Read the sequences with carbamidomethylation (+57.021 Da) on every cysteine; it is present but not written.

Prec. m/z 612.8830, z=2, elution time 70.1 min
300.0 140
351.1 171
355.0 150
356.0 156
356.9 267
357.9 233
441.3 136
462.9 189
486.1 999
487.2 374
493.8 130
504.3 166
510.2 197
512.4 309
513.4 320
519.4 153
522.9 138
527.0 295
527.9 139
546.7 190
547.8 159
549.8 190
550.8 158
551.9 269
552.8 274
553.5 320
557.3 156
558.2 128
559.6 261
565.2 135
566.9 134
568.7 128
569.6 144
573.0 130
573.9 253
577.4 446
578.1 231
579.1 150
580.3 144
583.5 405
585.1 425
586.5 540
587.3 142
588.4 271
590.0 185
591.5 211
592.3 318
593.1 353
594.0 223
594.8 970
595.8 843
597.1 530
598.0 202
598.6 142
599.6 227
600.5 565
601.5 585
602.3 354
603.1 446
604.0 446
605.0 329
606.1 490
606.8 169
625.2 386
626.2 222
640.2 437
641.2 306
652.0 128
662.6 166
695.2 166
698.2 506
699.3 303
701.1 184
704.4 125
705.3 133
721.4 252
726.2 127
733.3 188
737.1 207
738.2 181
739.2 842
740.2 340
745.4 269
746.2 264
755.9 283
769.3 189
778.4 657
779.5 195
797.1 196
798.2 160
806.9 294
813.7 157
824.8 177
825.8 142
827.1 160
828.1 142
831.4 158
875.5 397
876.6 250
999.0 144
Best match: SLVQVLVPELK (99%)
Formula: C57H101N13O16
Backbone bonds with an ion: 4 of 10
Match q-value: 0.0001
Precursor neutral mass: 1223.751 Da
Residues whose order the peaks leave open: S1-V3, Q4-V5, P8-K11
Assigned peaks: 486.1 y4, 739.2 b7, 698.2 y6, 640.2 b6, 585.1 y5, 487.2 y4 isotope, 740.2 b7 isotope, 699.3 y6 isotope, 527.0 b5, 300.0 b3, 527.9 b5 isotope

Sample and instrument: Protease: trypsin. The spectra were recorded with CID fragmentation. Low-resolution MS/MS; allow 0.5 m/z on fragment masses.